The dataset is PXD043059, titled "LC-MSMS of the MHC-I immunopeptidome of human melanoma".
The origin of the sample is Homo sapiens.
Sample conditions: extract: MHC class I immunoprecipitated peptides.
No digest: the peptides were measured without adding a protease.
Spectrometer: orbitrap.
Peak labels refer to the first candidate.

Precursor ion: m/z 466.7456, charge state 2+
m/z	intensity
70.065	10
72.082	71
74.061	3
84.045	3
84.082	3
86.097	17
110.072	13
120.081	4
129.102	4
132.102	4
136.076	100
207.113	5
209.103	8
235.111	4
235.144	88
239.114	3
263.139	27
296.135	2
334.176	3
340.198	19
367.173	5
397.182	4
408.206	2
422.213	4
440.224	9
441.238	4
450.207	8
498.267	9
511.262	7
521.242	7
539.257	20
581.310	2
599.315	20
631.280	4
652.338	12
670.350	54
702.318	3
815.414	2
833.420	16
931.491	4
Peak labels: y1 (132.102) | y3 (340.198) | y5 (498.267) | y6 (599.315) | y7 (670.350) | y8 (833.420) | b2 (263.139) | b3 (334.176) | y6-H2O (581.310) | y7-H2O (652.338) | y8-H2O^2 (408.206) | a2 (235.144) | internal-HA (209.103) | internal-TH (239.114) | internal-GTH (296.135) | internal-GTHA (367.173) | internal-TGTH (397.182) | Imm-V (72.082) | Imm-T (74.061) | Imm-L/I (86.097) | Imm-H (110.072) | Imm-Y (136.076)
Best hit: VYATGTHAL [99%]
Modified residues: none | Chemical formula: C42H65N11O13 | Theoretical neutral mass: 931.4763 Da | Precursor error: +0.3 ppm | Intensity explained: 82% | From protein: Pyrroline-5-carboxylate reductase 2 (PYCR2, Q96C36) | Taxon: Homo sapiens